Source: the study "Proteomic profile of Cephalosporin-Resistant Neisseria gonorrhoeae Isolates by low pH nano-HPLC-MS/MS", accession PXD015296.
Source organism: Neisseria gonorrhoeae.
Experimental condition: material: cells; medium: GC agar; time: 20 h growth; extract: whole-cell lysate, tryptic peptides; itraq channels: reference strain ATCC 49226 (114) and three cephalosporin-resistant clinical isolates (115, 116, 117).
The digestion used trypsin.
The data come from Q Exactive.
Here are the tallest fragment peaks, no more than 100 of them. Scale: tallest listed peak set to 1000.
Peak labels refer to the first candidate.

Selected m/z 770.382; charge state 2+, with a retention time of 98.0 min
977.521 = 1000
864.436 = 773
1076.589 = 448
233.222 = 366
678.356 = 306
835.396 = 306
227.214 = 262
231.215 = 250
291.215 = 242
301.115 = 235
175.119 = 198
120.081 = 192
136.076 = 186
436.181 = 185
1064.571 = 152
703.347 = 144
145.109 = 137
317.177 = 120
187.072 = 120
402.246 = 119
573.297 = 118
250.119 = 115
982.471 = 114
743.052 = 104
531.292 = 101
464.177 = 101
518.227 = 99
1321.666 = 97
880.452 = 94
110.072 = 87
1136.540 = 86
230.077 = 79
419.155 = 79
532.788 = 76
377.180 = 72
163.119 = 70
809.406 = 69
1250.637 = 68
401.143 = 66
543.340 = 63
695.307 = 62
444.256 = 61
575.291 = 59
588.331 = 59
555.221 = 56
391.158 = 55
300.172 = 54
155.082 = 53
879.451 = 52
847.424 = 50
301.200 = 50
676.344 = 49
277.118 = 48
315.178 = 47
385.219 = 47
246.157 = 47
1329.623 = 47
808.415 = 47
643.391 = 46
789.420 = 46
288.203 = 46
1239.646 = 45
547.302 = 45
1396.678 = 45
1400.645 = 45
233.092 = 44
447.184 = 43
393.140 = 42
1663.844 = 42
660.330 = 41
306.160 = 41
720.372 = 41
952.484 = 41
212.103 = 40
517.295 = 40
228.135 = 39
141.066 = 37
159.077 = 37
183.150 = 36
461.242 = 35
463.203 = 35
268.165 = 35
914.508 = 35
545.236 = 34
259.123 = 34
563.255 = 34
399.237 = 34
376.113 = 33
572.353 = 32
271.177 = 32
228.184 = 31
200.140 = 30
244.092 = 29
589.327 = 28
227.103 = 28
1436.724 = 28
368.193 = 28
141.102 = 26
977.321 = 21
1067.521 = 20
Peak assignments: 175.119 (y1 +R), 288.203 (y2 +L), 402.246 (y3 +N), 531.292 (y4 +E), 678.356 (y5 +F), 864.436 (y6 +W), 977.521 (y7 +I), 1076.589 (y8 +V), 1239.646 (y9 +Y), 187.072 (b2 +AD), 301.115 (b3 +N), 464.177 (b4 +Y), 271.177 (y2-NH3), 385.219 (y3-NH3), 545.236 (b5-H2O), 159.077 (a2), 436.181 (a4), 200.140 (NL-CO internal), 228.135 (NL internal), 230.077 (DN internal), 244.092 (EN internal), 277.118 (FE internal), 300.172 (IW internal), 377.180 (NYV internal), 391.158 (FEN internal), 393.140 (DNY internal), 399.237 (VIW internal), 120.081 (imm. F), 136.076 (imm. Y)
Proposed peptide: ADNYVIWFENLR
Conf.: 99%
Other contenders: none in contention
Elemental formula: C72H102N18O20 | Share of listed intensity explained: 47% | Residues whose order the peaks leave open: A1-D2